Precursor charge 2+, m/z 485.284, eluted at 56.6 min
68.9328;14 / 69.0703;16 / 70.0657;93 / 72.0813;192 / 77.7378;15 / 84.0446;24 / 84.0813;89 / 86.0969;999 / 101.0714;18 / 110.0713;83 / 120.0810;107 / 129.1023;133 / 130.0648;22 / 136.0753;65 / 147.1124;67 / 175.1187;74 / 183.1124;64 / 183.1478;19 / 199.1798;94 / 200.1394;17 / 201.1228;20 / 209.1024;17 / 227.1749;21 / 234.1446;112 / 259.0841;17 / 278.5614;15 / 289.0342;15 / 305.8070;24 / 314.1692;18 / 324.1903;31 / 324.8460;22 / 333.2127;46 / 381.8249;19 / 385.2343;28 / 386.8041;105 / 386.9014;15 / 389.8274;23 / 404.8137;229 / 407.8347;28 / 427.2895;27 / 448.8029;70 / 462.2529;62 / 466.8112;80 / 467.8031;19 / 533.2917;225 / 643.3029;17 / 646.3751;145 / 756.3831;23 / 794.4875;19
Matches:
- (-17.03)-QVIIAEVSK (almost certain, 99%)
Calculated mass: 968.5542 Da
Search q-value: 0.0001
Precursor neutral mass: 968.553 Da
What each peak is:
68.9328;14 [unassigned] / 69.0703;16 [unassigned] / 70.0657;93 [unassigned] / 72.0813;192 [immonium V] / 77.7378;15 [unassigned] / 84.0446;24 [a1] / 84.0813;89 [immonium K-NH3] / 86.0969;999 [immonium L/I] / 101.0714;18 [immonium Q] / 110.0713;83 [unassigned] / 120.0810;107 [unassigned] / 129.1023;133 [y1-H2O] / 130.0648;22 [unassigned] / 136.0753;65 [unassigned] / 147.1124;67 [y1] / 175.1187;74 [unassigned] / 183.1124;64 [a2] / 183.1478;19 [unassigned] / 199.1798;94 [int(II-CO)] / 200.1394;17 [unassigned] / 201.1228;20 [unassigned] / 209.1024;17 [unassigned] / 227.1749;21 [int(II)] / 234.1446;112 [y2] / 259.0841;17 [unassigned] / 278.5614;15 [unassigned] / 289.0342;15 [unassigned] / 305.8070;24 [unassigned] / 314.1692;18 [int(IAE)] / 324.1903;31 [b3] / 324.8460;22 [unassigned] / 333.2127;46 [y3] / 381.8249;19 [unassigned] / 385.2343;28 [unassigned] / 386.8041;105 [unassigned] / 386.9014;15 [unassigned] / 389.8274;23 [unassigned] / 404.8137;229 [unassigned] / 407.8347;28 [unassigned] / 427.2895;27 [unassigned] / 448.8029;70 [unassigned] / 462.2529;62 [y4] / 466.8112;80 [unassigned] / 467.8031;19 [unassigned] / 533.2917;225 [y5] / 643.3029;17 [unassigned] / 646.3751;145 [y6] / 756.3831;23 [unassigned] / 794.4875;19 [unassigned]

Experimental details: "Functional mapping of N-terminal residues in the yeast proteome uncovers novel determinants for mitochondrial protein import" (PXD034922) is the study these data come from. The sample was taken from Saccharomyces cerevisiae. Sample details: strain: BY4741; material: cells; genotype: ARD1-protein A tagged; treatment: bait Ard1p (NatA); extract: IgG affinity purification of translating ribosomes (sel-TRAP). Proteins were subjected to digestion with trypsin. For these measurements the instrument was Q Exactive and fragmentation was done by HCD.